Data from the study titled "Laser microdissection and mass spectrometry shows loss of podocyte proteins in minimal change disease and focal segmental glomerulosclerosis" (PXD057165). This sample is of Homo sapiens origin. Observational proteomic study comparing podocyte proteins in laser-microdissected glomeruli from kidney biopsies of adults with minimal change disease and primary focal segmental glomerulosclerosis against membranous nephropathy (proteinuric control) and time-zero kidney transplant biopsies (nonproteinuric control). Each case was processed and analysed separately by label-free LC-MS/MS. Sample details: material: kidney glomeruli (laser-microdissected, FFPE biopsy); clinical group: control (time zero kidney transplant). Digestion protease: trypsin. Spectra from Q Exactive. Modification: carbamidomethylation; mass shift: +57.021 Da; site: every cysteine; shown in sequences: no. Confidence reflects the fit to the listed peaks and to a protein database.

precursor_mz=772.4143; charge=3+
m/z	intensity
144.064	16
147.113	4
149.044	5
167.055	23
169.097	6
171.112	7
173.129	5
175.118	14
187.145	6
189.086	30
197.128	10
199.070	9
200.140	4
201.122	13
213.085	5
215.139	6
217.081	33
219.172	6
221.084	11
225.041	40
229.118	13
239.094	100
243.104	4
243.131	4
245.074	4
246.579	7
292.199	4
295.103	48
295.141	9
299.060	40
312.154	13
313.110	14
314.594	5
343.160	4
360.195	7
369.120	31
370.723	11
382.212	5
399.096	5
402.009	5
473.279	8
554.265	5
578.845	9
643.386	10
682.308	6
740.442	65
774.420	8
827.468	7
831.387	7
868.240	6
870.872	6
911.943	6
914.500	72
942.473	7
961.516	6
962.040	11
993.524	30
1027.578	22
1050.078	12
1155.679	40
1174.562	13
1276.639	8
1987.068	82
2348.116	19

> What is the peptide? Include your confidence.
DTLDNDIM(+15.99)LIKLSSPAVINAR
Assignment confidence: 0.99

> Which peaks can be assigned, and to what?
mz,ion
175.12,y1
189.09,a2
199.07,b2-H2O
217.08,b2
312.15,b3-H2O
343.16,int. LDN
360.20,y3
370.72,y7²⁺
473.28,y4
643.39,y6
740.44,y7
827.47,y8
914.50,y9
993.52,y18²⁺
1027.58,y10
1050.08,y19²⁺
1155.68,y11